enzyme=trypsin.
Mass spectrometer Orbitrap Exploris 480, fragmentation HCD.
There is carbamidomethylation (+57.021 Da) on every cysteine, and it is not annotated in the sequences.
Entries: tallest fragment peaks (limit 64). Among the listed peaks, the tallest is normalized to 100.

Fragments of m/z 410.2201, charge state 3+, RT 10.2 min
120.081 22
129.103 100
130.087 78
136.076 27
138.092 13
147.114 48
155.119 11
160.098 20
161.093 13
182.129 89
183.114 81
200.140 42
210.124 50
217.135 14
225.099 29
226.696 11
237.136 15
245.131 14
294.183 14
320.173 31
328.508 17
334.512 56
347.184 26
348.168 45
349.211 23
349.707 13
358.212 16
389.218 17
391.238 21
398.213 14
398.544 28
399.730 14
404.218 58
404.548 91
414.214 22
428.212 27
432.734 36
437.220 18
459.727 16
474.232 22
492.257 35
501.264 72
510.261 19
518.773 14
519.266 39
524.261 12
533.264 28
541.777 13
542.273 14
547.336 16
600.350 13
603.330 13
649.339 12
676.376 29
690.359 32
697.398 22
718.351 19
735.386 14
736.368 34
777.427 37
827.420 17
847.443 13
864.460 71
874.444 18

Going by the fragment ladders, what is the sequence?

Precursor record: m/z 410.2201 | charge 3+ | neutral mass 1227.638 Da.

For the y series, read from the C-terminus and start from water plus a proton (19.018):
y1 147.114: +128.096 = K
y2 294.183: +147.069 = F
y3 391.238: +97.055 = P
y4 547.336: +156.098 = R
y5 676.376: +129.040 = E
y6 777.427: +101.051 = T
y7 864.460: +87.033 = S
Remainder from the last y ion to MH+: 364.19 = a gap, not read here

Reading, N- to C-terminus: [364.19]STERPFK (unresolved stretches are given as masses).

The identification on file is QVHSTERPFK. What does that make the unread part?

Gap 364.19 -> QVH (364.186)
Calculated mass 1227.636 Da; observed 1227.638 Da.

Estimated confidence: very high, 99%
Explained peaks:
y1-H2O	129.103
precursor-NH3+++	404.548
y1-NH3	130.087
y8++	501.264
y7	864.460
precursor-H2O+++	404.218
y8+++	334.512
b2-H2O	210.124
y1	147.114
b3-NH3	348.168
a2	200.140
y6	777.427
y7++	432.734
y8-H2O++	492.257
int HS	225.099
y5	676.376
b9-NH3++	533.264
b3-H2O	347.184
int STER	474.232
imm. F	120.081
y3	391.238
y6++	389.218
b8-NH3++	459.727
y4	547.336
int VH	237.136
b9++ M+1	542.273
int PF-CO	217.135
int PF	245.131
y2	294.183
b9++	541.777